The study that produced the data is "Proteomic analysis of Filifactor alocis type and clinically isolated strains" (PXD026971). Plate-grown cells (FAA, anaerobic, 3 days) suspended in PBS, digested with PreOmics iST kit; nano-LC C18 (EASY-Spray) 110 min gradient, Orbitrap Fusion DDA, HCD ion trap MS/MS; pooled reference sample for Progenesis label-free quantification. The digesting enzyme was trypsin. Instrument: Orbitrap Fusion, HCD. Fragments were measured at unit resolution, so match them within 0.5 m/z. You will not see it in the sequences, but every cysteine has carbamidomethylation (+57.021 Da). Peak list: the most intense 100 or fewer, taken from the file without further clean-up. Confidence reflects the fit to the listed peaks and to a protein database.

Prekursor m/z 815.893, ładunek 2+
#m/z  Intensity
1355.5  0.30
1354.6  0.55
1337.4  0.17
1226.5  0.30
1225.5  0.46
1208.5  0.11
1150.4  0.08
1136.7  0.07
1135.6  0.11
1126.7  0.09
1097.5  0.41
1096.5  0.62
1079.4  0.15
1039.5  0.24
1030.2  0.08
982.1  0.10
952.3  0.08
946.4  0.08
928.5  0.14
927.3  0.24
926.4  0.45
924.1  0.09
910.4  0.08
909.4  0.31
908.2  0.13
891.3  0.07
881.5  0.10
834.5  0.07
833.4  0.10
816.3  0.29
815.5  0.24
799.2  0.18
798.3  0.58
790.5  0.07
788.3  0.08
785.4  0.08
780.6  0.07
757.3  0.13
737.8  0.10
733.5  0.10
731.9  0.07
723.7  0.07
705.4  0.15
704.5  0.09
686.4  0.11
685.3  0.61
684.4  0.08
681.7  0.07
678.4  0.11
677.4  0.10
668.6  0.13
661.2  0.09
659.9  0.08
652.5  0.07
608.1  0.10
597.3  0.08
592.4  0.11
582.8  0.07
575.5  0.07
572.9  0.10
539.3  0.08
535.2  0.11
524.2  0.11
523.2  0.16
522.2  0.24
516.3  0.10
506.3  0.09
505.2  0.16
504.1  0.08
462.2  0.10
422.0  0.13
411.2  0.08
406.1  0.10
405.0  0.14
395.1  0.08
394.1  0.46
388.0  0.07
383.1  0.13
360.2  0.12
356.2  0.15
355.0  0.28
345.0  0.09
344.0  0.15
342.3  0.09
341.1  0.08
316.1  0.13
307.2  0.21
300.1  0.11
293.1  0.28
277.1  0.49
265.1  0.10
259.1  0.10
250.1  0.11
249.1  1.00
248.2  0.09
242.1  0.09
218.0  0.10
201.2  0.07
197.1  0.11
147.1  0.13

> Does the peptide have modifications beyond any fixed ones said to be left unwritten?
Nope.

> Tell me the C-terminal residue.
Residue: lysine (K).

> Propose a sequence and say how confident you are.
LYEEGLQLYQSCK
Probability correct: 99%

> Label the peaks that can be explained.
249.1 (a2+), 1096.5 (y9+), 685.3 (y5+), 798.3 (y6+), 1354.6 (y11+), 277.1 (b2+), 1225.5 (y10+), 394.1 (y3+), 926.4 (y7+), 1097.5 (y9+ 13C), 909.4 (y7-NH3+), 1355.5 (y11+ 13C), 1226.5 (y10+ 13C), 1039.5 (y8+), 522.2 (y4+), 927.3 (y7+ 13C), 799.2 (y6+ 13C), 705.4 (b6+), 1079.4 (y9-NH3+), 147.1 (y1+), 686.4 (y5+ 13C), 535.2 (b4+), 1208.5 (y10-NH3+), 259.1 (b2-H2O+), 406.1 (b3+), 833.4 (b7+), 946.4 (b8+), 910.4 (y7-NH3+ 13C), 395.1 (y3+ 13C), 388.0 (b3-H2O+)